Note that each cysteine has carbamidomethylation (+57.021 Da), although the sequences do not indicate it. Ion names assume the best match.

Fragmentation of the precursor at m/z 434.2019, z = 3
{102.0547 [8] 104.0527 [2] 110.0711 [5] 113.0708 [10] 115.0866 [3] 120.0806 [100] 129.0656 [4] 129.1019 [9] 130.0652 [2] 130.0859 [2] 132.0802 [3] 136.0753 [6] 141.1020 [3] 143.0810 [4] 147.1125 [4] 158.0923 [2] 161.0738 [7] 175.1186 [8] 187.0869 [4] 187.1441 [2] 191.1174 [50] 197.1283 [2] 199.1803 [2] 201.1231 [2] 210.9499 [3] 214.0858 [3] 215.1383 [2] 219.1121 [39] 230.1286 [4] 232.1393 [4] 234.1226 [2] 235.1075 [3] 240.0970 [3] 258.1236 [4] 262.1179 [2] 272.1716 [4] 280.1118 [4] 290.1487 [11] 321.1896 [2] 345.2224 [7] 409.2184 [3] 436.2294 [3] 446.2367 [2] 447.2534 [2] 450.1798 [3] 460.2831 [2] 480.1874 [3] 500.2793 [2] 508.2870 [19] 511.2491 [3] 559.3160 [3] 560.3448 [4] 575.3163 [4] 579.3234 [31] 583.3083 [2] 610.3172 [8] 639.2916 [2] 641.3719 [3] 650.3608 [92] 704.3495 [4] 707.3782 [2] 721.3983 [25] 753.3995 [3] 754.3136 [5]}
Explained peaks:
imm H 110.07
imm F 120.08
y1-NH3 158.09
y1 175.12
a2 272.17
y2 290.15
Assignment: LWSPDHFQDR
Chance of being right: 0.30
Lower-ranked matches: anything else, 0.70
Measured neutral mass: 1299.584 Da
Another precursor seems to contribute: FAAAYLGR, charge 2, m/z 434.74; its peaks: b2 219.11, y2 232.14, y3 345.22, y4 508.29, y5 579.32, y6 650.36, y7 721.40

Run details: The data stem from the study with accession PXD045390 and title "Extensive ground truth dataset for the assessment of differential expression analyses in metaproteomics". The proteins underwent trypsin digestion. Spectra were recorded on Orbitrap Exploris 480 using HCD fragmentation.